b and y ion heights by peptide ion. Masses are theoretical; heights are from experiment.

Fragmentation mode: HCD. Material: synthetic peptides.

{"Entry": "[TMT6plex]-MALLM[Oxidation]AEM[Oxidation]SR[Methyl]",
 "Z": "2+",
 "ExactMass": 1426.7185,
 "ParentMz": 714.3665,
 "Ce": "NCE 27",
 "peakList": [[189.135, 4199, "y1"], [276.167, 1500, "y2"], [361.211, 9999, "b1"], [423.202, 3601, "y3"], [432.248, 7499, "b2"], [545.332, 7797, "b3"], [552.245, 800, "y4"], [623.282, 1800, "y5"], [658.416, 7597, "b4"], [770.317, 2099, "y6"], [805.451, 2600, "b5"], [876.488, 1300, "b6"], [883.401, 2800, "y7"], [996.485, 1400, "y8"], [1005.531, 3501, "b7"], [1067.522, 3100, "y9"], [1152.566, 700, "b8"], [1239.599, 800, "b9"]]}

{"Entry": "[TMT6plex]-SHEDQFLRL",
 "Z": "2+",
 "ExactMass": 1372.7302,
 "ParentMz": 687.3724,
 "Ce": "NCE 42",
 "peakList": [[132.102, 200, "y1"], [288.203, 2600, "y2"], [317.202, 4399, "b1"], [349.669, 6498, "b4(2+)"], [401.287, 800, "y3"], [413.698, 9999, "b5(2+)"], [454.261, 4299, "b2"], [487.232, 1600, "b6(2+)"], [529.275, 500, "y8(2+)"], [543.775, 200, "b7(2+)"], [548.355, 900, "y4"], [583.304, 2500, "b3"], [621.825, 1000, "b8(2+)"], [676.414, 7402, "y5"], [698.331, 9501, "b4"], [791.441, 1600, "y6"], [826.389, 3300, "b5"], [920.484, 1000, "y7"], [973.458, 1200, "b6"], [1057.542, 700, "y8"], [1086.542, 1000, "b7"]]}

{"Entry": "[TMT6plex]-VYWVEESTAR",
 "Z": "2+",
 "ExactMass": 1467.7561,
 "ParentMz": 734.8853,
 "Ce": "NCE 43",
 "peakList": [[175.119, 9198, "y1"], [246.156, 1700, "y2"], [329.239, 9999, "b1"], [347.204, 700, "y3"], [434.236, 2700, "y4"], [492.302, 8500, "b2"], [563.278, 1400, "y5"], [678.381, 5000, "b3"], [692.321, 600, "y6"], [777.450, 1999, "b4"], [791.389, 700, "y7"], [906.492, 1200, "b5"], [977.469, 500, "y8"], [1035.535, 300, "b6"], [1140.532, 600, "y9"], [1294.652, 300, "b9"]]}

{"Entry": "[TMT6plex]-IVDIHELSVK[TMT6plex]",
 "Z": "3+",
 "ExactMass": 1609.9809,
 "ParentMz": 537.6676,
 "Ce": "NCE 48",
 "peakList": [[343.254, 1700, "b1"], [376.276, 2400, "y1"], [404.250, 400, "b5(2+)"], [442.323, 800, "b2"], [468.771, 200, "b6(2+)"], [475.344, 700, "y2"], [557.350, 9999, "b3"], [562.376, 1500, "y3"], [670.434, 1999, "b4"], [675.460, 700, "y4"], [804.503, 300, "y5"]]}

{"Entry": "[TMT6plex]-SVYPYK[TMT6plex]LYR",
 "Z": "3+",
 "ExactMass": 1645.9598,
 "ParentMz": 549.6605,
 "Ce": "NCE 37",
 "peakList": [[175.119, 7299, "y1"], [317.202, 3000, "b1"], [338.182, 700, "y2"], [404.766, 300, "y4(2+)"], [416.271, 6098, "b2"], [451.266, 700, "y3"], [534.824, 3501, "y6(2+)"], [579.334, 8300, "b3"], [598.858, 9999, "b6(2+)"], [616.355, 3601, "y7(2+)"], [655.400, 5097, "b7(2+)"], [665.890, 2199, "y8(2+)"], [676.387, 200, "b4"], [736.931, 4199, "b8(2+)"], [808.524, 700, "y4"], [839.450, 1100, "b5"], [971.588, 600, "y5"], [1068.640, 5800, "y6"], [1231.704, 1600, "y7"]]}

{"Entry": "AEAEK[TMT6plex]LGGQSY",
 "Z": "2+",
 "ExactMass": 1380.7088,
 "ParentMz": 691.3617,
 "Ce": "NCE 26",
 "peakList": [[201.087, 3501, "b2"], [269.113, 3300, "y2"], [272.124, 1100, "b3"], [511.215, 1300, "y5"], [557.309, 4199, "b9(2+)"], [591.322, 2099, "y9(2+)"], [600.825, 4699, "b10(2+)"], [624.299, 3000, "y6"], [758.425, 6899, "b5"], [871.509, 9999, "b6"], [928.530, 4299, "b7"], [981.557, 3601, "y7"], [985.552, 3501, "b8"], [1110.599, 1000, "y8"], [1113.610, 3798, "b9"], [1181.636, 2300, "y9"]]}

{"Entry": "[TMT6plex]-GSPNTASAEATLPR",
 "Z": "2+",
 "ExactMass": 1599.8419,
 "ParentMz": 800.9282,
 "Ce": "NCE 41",
 "peakList": [[175.119, 5585, "y1"], [272.172, 9091, "y2"], [287.192, 7919, "b1"], [374.224, 9999, "b2"], [385.256, 2467, "y3"], [486.303, 1817, "y4"], [557.341, 8700, "y5"], [585.319, 4416, "b4"], [686.367, 5195, "b5"], [757.420, 6752, "y7"], [844.452, 6620, "y8"], [915.489, 5844, "y9"], [1016.537, 3117, "y10"], [1044.516, 4416, "b9"], [1115.553, 2467, "b10"], [1130.580, 1559, "y11"], [1216.601, 1559, "b11"], [1227.633, 5454, "y12"], [1314.665, 1428, "y13"]]}

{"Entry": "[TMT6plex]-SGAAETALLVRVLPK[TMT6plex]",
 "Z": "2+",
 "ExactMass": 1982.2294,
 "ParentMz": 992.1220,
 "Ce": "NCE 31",
 "peakList": [[317.202, 1100, "b1"], [376.276, 1999, "y1"], [445.261, 1500, "b3"], [473.328, 9999, "y2"], [516.298, 1500, "b4"], [586.413, 1500, "y3"], [645.341, 3000, "b5"], [649.885, 700, "b11(2+)"], [669.955, 2199, "y10(2+)"], [685.481, 600, "y4"], [699.419, 800, "b12(2+)"], [746.388, 1300, "b6"], [755.961, 1800, "b13(2+)"], [804.488, 1100, "b14(2+)"], [805.514, 600, "y13(2+)"], [817.425, 1400, "b7"], [834.024, 600, "y14(2+)"], [841.582, 700, "y5"], [930.509, 1800, "b8"], [940.651, 1000, "y6"], [1043.593, 1600, "b9"], [1053.735, 700, "y7"], [1142.662, 900, "b10"], [1166.819, 900, "y8"], [1237.856, 1300, "y9"], [1338.903, 2099, "y10"], [1397.831, 900, "b12"], [1467.946, 1200, "y11"], [1510.915, 5497, "b13"], [1538.983, 1300, "y12"], [1667.042, 900, "y14"]]}

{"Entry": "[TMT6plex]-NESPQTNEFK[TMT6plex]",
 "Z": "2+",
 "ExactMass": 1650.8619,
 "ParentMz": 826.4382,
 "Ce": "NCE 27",
 "peakList": [[344.213, 2800, "b1"], [376.276, 3798, "y1"], [473.256, 8598, "b2"], [523.344, 4799, "y2"], [546.798, 700, "y7(2+)"], [560.288, 9999, "b3"], [652.387, 1899, "y3"], [766.430, 1600, "y4"], [785.399, 1300, "b5"], [867.477, 1800, "y5"], [886.447, 1300, "b6"], [1000.490, 900, "b7"], [1092.589, 6498, "y7"], [1129.532, 2300, "b8"], [1179.621, 4299, "y8"], [1276.601, 1400, "b9"], [1308.663, 1500, "y9"]]}

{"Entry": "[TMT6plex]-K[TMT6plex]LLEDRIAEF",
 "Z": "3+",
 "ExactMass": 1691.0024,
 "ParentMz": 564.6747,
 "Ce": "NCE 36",
 "peakList": [[166.086, 3530, "y1"], [294.218, 3530, "b1(2+)"], [350.760, 2942, "b2(2+)"], [407.302, 3530, "b3(2+)"], [471.823, 4707, "b4(2+)"], [529.337, 9999, "b5(2+)"], [607.387, 1177, "b6(2+)"], [635.351, 7060, "y5"], [750.378, 5292, "y6"], [763.969, 1177, "b9(2+)"], [879.421, 2942, "y7"], [992.505, 3530, "y8"], [1105.589, 4118, "y9"]]}

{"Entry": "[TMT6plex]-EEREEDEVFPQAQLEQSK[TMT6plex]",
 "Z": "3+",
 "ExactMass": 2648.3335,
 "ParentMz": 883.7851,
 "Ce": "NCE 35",
 "peakList": [[232.158, 100, "y2(2+)"], [322.682, 400, "b3(2+)"], [359.213, 800, "b1"], [376.276, 4099, "y1"], [387.203, 400, "b4(2+)"], [451.724, 1000, "b5(2+)"], [463.308, 7201, "y2"], [488.255, 600, "b2"], [509.238, 9198, "b6(2+)"], [573.759, 9999, "b7(2+)"], [591.366, 7001, "y3"], [623.293, 5600, "b8(2+)"], [629.354, 1000, "y9(2+)"], [644.357, 500, "b3"], [696.828, 6498, "b9(2+)"], [702.888, 100, "y10(2+)"], [720.409, 8100, "y4"], [745.354, 1800, "b10(2+)"], [773.399, 300, "b4"], [809.383, 4399, "b11(2+)"], [833.493, 6000, "y5"], [844.902, 2099, "b12(2+)"], [902.442, 700, "b5"], [908.931, 1899, "b13(2+)"], [961.552, 2900, "y6"], [965.473, 300, "b14(2+)"], [1017.469, 6201, "b6"], [1029.995, 300, "b15(2+)"], [1032.589, 4199, "y7"], [1081.550, 100, "y16(2+)"], [1146.511, 5297, "b7"], [1160.647, 1000, "y8"], [1245.580, 3300, "b8"], [1257.700, 3000, "y9"], [1392.648, 5200, "b9"], [1404.768, 300, "y10"], [1617.759, 600, "b11"], [1632.879, 200, "y12"], [1688.797, 400, "b12"], [1816.855, 200, "b13"]]}

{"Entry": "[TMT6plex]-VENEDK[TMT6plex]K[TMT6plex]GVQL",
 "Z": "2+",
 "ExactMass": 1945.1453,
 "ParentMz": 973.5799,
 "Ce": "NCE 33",
 "peakList": [[329.239, 3501, "b1"], [458.281, 3701, "b2"], [565.887, 8700, "y6(2+)"], [572.324, 1500, "b3"], [623.400, 1400, "y7(2+)"], [701.367, 1999, "b4"], [744.943, 2600, "y9(2+)"], [765.958, 5000, "b7(2+)"], [773.508, 1500, "y5"], [794.469, 3899, "b8(2+)"], [809.464, 1700, "y10(2+)"], [816.394, 7597, "b5"], [844.003, 7900, "b9(2+)"], [908.033, 9999, "b10(2+)"], [1130.766, 5497, "y6"], [1173.652, 1000, "b6"], [1245.793, 1000, "y7"], [1617.921, 1200, "y10"]]}